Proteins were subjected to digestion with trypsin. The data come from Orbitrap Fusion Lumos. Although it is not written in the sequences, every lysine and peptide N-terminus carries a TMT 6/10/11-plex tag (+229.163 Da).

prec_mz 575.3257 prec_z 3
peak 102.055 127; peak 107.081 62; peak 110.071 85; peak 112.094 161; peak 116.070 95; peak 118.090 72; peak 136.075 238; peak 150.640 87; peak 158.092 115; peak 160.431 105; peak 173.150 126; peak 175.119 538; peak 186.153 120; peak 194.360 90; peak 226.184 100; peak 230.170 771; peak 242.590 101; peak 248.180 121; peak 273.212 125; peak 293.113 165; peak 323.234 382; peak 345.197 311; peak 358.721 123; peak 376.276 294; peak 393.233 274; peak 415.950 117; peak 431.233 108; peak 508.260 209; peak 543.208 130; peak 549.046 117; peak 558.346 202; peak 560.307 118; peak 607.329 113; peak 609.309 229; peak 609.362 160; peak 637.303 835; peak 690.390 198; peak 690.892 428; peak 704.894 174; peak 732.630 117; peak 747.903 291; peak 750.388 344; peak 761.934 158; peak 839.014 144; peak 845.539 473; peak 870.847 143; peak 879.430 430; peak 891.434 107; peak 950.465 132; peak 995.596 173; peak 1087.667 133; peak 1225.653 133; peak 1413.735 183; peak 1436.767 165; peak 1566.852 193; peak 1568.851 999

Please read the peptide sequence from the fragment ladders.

Precursor at m/z 575.3257 and 3+, hence neutral mass 1722.955 Da.

y-ion ladder, read starting at the C-terminus, from H2O plus a proton (19.018):
y1 175.119: +156.101 = R
y ion 845.539: +670.420 = a stretch of undetermined residues
y ion 1087.667: +242.128 = a gap that fits E + L/I (order open)
The last y ion falls 636.30 short of MH+, which corresponds to a stretch of undetermined residues

b series from the N-terminal end, starting value H+ (1.007):
b1 345.197: +344.190 = D with the terminal +229.16
b2 508.260: +163.063 = Y
b3 637.303: +129.043 = E
b4 750.388: +113.085 = L/I
b5 879.430: +129.042 = E
b6 950.465: +71.035 = A
b8 1436.767: +486.302 = a gap that fits E + K(+229.16) (order open)
From the final b ion to the whole peptide (MH+ minus water): 269.18 = a gap that fits L/I + R (order open)

Between the cleavages of b 1436.767 and y 175.119, by the precursor mass: 113.08 = L/I

Partial sequence: DYELEA{486.302}LR. Read L as L or I.

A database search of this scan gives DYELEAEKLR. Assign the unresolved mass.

Gap 486.302 -> EK(tmt) (486.300)
Total: 1722.956 Da calculated, 1722.955 Da from the precursor.

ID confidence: 99%
Matched peaks: 102.055: E immonium, 136.075: Y immonium, 158.092: y1-NH3, 175.119: y1, 230.170: whole tag, 323.234: y3++, 345.197: b1, 508.260: b2, 558.346: internal AEK, 609.309: a3, 637.303: b3, 690.390: y9++, 750.388: b4, 845.539: y5, 879.430: b5, 950.465: b6, 1087.667: y7, 1436.767: b8